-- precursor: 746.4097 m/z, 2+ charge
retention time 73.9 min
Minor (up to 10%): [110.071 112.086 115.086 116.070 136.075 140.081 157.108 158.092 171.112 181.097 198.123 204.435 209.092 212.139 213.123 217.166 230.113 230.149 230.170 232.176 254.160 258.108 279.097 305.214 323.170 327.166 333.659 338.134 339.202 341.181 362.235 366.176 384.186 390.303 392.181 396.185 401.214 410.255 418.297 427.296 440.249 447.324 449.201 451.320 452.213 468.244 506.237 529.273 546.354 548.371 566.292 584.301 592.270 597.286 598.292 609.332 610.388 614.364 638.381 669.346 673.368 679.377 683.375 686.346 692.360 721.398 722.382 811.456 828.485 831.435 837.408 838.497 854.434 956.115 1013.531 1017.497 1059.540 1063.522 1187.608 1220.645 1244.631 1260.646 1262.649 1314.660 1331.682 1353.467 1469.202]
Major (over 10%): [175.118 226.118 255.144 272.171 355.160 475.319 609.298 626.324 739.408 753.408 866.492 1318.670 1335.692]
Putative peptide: [+304.2071]-GLYDLPQEPR 99%
PTMs: a TMTpro tag on the N-terminus
Error: -0.4 ppm
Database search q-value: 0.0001
Residues the ladder does not order: none
Explained peaks:
112.086 → Imm-R-NH3
136.075 → Imm-Y
157.108 → y(1)-H2O
158.092 → y(1)-NH3
175.118 → y(1)
198.123 → int(PQ-CO)
226.118 → int(PQ)
230.113 → int(QE-CO)
254.160 → y(2)-H2O
255.144 → y(2)-NH3
258.108 → int(QE)
272.171 → y(2)
279.097 → int(YD)
305.214 → tag ion
339.202 → int(LPQ)
355.160 → int(PQE)
362.235 → b(1)
384.186 → y(3)-NH3
392.181 → int(LYD)
401.214 → y(3)
447.324 → a(2)
452.213 → int(PQEP)
468.244 → int(LPQE)
475.319 → b(2)
529.273 → y(4)
609.298 → y(5)-NH3
610.388 → a(3)
626.324 → y(5)
638.381 → b(3)
721.398 → y(6)-H2O
722.382 → y(6)-NH3
739.408 → y(6)
753.408 → b(4)
837.408 → y(7)-NH3
838.497 → a(5)
854.434 → y(7)
866.492 → b(5)
1017.497 → y(8)
1220.645 → b(8)

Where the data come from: The sample is from Mus musculus. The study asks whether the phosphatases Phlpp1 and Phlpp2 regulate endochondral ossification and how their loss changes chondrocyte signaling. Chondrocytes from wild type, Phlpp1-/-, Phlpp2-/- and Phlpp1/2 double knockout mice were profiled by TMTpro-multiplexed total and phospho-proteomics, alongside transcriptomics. Sample details: material: chondrocytes; extract: total protein (unenriched); fraction: 11. Peptides were generated by digestion with trypsin. The peptides were measured on Orbitrap Fusion Lumos.